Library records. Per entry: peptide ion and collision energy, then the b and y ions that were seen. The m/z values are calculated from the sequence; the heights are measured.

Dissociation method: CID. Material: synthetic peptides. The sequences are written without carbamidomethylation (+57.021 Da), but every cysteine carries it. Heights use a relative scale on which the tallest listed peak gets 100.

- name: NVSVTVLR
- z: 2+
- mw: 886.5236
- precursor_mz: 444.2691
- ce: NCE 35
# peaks
    175.119 / 2 [y1]
    214.119 / 31 [b2]
    288.203 / 3 [y2]
    301.151 / 4 [b3]
    387.271 / 6 [y3]
    400.219 / 3 [b4]
    488.319 / 16 [y4]
    501.267 / 2 [b5]
    587.388 / 10 [y5]
    674.420 / 100 [y6]
$$$$

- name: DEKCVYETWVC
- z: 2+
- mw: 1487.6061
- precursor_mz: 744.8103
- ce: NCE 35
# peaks
    245.077 / 1 [b2]
    278.117 / 41 [y2]
    373.172 / 4 [b3]
    464.196 / 42 [y3]
    533.202 / 9 [b4]
    565.244 / 59 [y4]
    606.255 / 23 [b9^2+]
    622.776 / 6 [y9^2+]
    632.271 / 67 [b5]
    655.790 / 42 [b10^2+]
    687.297 / 12 [y10^2+]
    694.286 / 55 [y5]
    795.334 / 65 [b6]
    857.350 / 71 [y6]
    924.377 / 87 [b7]
    956.418 / 6 [y7]
    1025.424 / 62 [b8]
    1116.449 / 14 [y8]
    1211.504 / 68 [b9]
    1244.544 / 5 [y9]
    1310.572 / 100 [b10]
$$$$

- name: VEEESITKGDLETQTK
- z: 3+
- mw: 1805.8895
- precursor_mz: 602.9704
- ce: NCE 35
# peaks
    229.118 / 8 [b2]
    358.161 / 2 [b3]
    458.735 / 1 [b8^2+]
    477.267 / 3 [y4]
    487.203 / 3 [b4]
    510.272 / 3 [y9^2+]
    544.759 / 4 [b10^2+]
    560.796 / 6 [y10^2+]
    574.235 / 3 [b5]
    617.338 / 4 [y11^2+]
    660.854 / 13 [y12^2+]
    665.822 / 2 [b12^2+]
    687.320 / 1 [b6]
    716.346 / 3 [b13^2+]
    719.393 / 3 [y6]
    725.375 / 16 [y13^2+]
    788.367 / 1 [b7]
    789.896 / 100 [y14^2+]
    854.418 / 20 [y15^2+]
    891.442 / 3 [y8]
$$$$

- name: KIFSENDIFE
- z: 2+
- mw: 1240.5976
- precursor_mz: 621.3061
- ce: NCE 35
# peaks
    242.186 / 2 [b2]
    295.129 / 62 [y2]
    389.255 / 10 [b3]
    408.213 / 1 [y3]
    474.245 / 5 [b8^2+]
    476.287 / 3 [b4]
    523.240 / 3 [y4]
    547.779 / 19 [b9^2+]
    605.329 / 7 [b5]
    637.283 / 2 [y5]
    719.372 / 4 [b6]
    766.325 / 2 [y6]
    834.399 / 7 [b7]
    853.357 / 10 [y7]
    947.483 / 100 [b8]
    1000.426 / 4 [y8]
    1094.552 / 46 [b9]
$$$$

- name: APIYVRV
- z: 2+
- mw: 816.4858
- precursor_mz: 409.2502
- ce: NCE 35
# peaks
    169.097 / 10 [b2]
    274.187 / 3 [y2]
    282.181 / 8 [b3]
    325.205 / 16 [y5^2+]
    350.711 / 10 [b6^2+]
    373.732 / 100 [y6^2+]
    445.245 / 4 [b4]
    536.319 / 41 [y4]
    544.313 / 1 [b5]
    649.403 / 33 [y5]
    700.414 / 2 [b6]
    746.456 / 2 [y6]
$$$$